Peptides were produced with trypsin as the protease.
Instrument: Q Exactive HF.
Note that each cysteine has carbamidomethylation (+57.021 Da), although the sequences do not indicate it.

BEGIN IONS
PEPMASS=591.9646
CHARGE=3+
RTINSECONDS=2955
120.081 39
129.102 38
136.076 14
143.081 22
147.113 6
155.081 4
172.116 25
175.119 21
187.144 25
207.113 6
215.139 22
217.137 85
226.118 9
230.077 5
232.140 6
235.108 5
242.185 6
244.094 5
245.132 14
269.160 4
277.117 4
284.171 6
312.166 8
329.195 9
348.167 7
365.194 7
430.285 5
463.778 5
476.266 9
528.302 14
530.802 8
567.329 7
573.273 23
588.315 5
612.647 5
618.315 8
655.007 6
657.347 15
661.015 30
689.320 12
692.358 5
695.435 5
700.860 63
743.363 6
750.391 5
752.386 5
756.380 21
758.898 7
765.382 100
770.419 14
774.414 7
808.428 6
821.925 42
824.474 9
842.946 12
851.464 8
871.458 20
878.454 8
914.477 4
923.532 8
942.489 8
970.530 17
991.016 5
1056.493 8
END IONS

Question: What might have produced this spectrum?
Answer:
- MLESEEERLNITPGR (confidence 99%)

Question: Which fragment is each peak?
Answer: y13++ 765.382; a2 217.137; y12++ 700.860; y14++ 821.925; internal IT-CO 187.144; internal IT 215.139; y13-H2O++ 756.380; y1 175.119; y11++ 657.347; y9++ 528.302; b2 245.132; y3 329.195; y3-NH3 312.166; y4-NH3++ 207.113; y2 232.140; y8++ 463.778; internal PG 155.081